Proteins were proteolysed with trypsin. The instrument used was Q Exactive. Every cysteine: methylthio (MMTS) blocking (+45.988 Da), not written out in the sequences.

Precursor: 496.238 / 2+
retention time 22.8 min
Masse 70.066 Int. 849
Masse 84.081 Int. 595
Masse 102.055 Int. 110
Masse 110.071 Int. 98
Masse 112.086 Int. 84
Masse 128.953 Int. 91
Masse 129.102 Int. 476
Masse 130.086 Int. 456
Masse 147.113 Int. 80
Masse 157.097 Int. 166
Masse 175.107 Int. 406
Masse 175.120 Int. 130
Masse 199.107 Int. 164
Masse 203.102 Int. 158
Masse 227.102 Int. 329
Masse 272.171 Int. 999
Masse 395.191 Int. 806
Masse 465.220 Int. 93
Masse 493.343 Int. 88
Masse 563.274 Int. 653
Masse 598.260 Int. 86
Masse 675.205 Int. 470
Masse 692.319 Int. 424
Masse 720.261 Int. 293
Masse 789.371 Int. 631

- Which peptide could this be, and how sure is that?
  TTPEETTGR - 99%

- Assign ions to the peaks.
  70.066  immonium P
102.055  immonium E
112.086  immonium R-NH3
175.107  a2
175.120  y1
199.107  int(TP)
203.102  b2
227.102  int(PE)
395.191  y7^2
563.274  y5
692.319  y6
789.371  y7

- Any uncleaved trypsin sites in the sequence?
  No missed cleavages.

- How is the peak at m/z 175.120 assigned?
  m/z 175.120 is labelled y1, which refers to the last residue (R), charge 1+.

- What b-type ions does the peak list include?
  b2.